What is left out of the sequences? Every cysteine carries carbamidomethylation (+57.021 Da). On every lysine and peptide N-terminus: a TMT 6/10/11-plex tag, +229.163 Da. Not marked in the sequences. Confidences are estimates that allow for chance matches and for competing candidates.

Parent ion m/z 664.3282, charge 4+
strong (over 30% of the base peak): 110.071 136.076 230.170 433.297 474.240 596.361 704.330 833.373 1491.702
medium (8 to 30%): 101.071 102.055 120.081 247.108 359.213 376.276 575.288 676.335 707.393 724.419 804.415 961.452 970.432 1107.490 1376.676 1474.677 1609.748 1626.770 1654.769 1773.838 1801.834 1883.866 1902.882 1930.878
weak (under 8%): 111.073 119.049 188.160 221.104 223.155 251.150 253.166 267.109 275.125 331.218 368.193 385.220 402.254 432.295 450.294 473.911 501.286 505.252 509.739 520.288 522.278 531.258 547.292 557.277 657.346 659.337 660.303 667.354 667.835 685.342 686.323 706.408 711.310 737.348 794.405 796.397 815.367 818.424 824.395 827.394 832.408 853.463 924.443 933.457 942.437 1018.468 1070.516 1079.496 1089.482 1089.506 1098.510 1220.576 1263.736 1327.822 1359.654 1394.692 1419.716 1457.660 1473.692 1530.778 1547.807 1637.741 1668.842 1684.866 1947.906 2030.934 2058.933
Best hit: EDTEEHHLRDYFEQYGK
Match confidence: 99%
PTMs: only the fixed ones | Molecular formula: C112[13C]8H174N28[15N]2O38 | Calculated mass: 2653.2814 Da | Precursor error: +0.8 ppm | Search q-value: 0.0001 | Order not fixed by the main ion series: none
Peak labels: 101.071 imm Q | 102.055 imm E | 110.071 imm H | 111.073 imm H 13C | 120.081 imm F | 136.076 imm Y | 223.155 internal-HL-CO | 230.170 tag ion | 251.150 internal-HL | 267.109 internal-EH | 275.125 internal-HH | 331.218 a1 | 359.213 b1 | 376.276 y1 | 385.220 internal-LRD | 433.297 y2 | 474.240 b2 | 522.278 internal-HLRD | 547.292 a3 | 557.277 b3-H2O | 575.288 b3 | 596.361 y3 | 676.335 a4 | 686.323 b4-H2O | 704.330 b4 | 706.408 y4-H2O | 707.393 y4-NH3 | 724.419 y4 | 737.348 b10-H2O^2 | 815.367 b5-H2O | 833.373 b5 | 853.463 y5 | 942.437 a6 | 970.432 b6 | 1079.496 a7 | 1089.482 b7-H2O | 1107.490 b7 | 1220.576 b8 | 1359.654 b9-NH3 | 1376.676 b9 | 1473.692 b10-H2O | 1474.677 b10-NH3 | 1491.702 b10 | 1530.778 y10-NH3 | 1547.807 y10 | 1626.770 a11 | 1637.741 b11-NH3 | 1654.769 b11 | 1684.866 y11 | 1773.838 a12 | 1801.834 b12 | 1902.882 a13 | 1930.878 b13 | 2030.934 a14 | 2058.933 b14

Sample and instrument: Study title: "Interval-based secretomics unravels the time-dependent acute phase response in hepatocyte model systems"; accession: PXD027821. Sample from Homo sapiens. Sample details: material: secretome (cell culture supernatant). Proteolytic enzyme: trypsin. Mass spectrometer used: Q Exactive.